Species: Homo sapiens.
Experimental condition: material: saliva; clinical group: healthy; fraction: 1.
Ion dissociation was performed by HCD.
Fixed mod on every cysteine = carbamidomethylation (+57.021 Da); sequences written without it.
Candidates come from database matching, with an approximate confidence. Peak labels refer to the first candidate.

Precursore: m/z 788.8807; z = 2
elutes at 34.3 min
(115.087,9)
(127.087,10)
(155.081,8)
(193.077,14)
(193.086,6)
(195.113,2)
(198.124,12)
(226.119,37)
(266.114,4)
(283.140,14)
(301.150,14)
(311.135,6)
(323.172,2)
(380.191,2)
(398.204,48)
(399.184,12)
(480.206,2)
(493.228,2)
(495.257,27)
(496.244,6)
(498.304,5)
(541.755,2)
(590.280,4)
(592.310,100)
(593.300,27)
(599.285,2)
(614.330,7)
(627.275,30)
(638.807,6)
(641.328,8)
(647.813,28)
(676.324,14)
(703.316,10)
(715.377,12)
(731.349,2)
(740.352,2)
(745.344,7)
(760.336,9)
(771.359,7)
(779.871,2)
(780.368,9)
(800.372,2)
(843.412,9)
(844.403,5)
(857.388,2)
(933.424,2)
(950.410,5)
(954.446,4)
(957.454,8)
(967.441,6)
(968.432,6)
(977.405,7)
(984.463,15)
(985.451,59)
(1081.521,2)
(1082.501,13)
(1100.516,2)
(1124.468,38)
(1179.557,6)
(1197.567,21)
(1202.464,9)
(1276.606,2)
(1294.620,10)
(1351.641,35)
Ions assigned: 127.087 -> GP-CO internal, 155.081 -> GP internal, 195.113 -> PP internal, 198.124 -> a2, 226.119 -> b2, 266.114 -> b3-NH3, 283.140 -> b3, 301.150 -> y3, 323.172 -> PPQ internal, 380.191 -> b4, 398.204 -> y4, 493.228 -> b10++, 495.257 -> y5, 541.755 -> b11++, 590.280 -> b12++, 592.310 -> y6, 599.285 -> y12++, 638.807 -> b13++, 647.813 -> y13++, 676.324 -> y14++, 740.352 -> y15++, 779.871 -> precursor-H2O++, 780.368 -> precursor-NH3++, 843.412 -> y9, 954.446 -> y10-NH3, 957.454 -> a10, 967.441 -> b10-H2O, 968.432 -> b10-NH3, 985.451 -> b10, 1082.501 -> b11, 1100.516 -> y11, 1179.557 -> b12, 1197.567 -> y12, 1276.606 -> b13, 1294.620 -> y13, 1351.641 -> y14
Match: PQGPPQ(deam)QGGHPPPPQG
P(correct): 55%
Other possibilities: PQGPPQQ(deam)GGHPPPPQG - 40%
Taxon: Homo sapiens
Precursor neutral mass: 1575.747 Da